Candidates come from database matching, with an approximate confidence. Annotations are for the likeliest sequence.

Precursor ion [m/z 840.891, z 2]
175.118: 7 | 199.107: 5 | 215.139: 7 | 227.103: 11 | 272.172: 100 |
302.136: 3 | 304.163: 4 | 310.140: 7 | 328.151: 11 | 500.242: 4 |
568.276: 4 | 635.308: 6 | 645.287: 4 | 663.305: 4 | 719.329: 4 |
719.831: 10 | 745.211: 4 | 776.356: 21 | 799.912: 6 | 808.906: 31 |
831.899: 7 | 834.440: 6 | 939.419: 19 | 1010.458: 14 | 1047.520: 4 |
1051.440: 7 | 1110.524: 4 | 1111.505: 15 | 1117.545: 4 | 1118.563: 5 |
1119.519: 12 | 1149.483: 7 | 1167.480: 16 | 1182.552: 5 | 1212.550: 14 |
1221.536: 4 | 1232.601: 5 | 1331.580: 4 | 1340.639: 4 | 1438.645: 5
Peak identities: {"175.12": "y1 +R", "272.17": "y2 +P", "719.33": "y7", "776.36": "y8 +G", "939.42": "y9 +Y", "1010.46": "y10 +A", "1111.51": "y11 +T", "1212.55": "y12 +T", "1438.65": "y14 +PE", "719.83": "y14^2", "215.14": "a2", "199.11": "internal PE-CO", "227.10": "internal PE", "310.14": "internal PET-H2O", "328.15": "internal PET"}
Sequence: ELPETTAYGSSSADPR
Reliability: confident, 99%
Alternatives: none in contention
Modifications: none
Elemental formula: C70H109N19O29
Theoretical neutral mass: 1679.7639 Da
Share of listed intensity explained: 60%
Cleavages seen: 9 of 15
Species: Toxoplasma gondii

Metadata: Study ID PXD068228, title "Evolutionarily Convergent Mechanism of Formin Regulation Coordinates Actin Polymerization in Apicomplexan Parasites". Sampled organism(s): Toxoplasma gondii ME49. Conditions of this sample: strain: ME49; extract: in-gel tryptic digest. Digest: trypsin. Which instrument? Orbitrap Eclipse.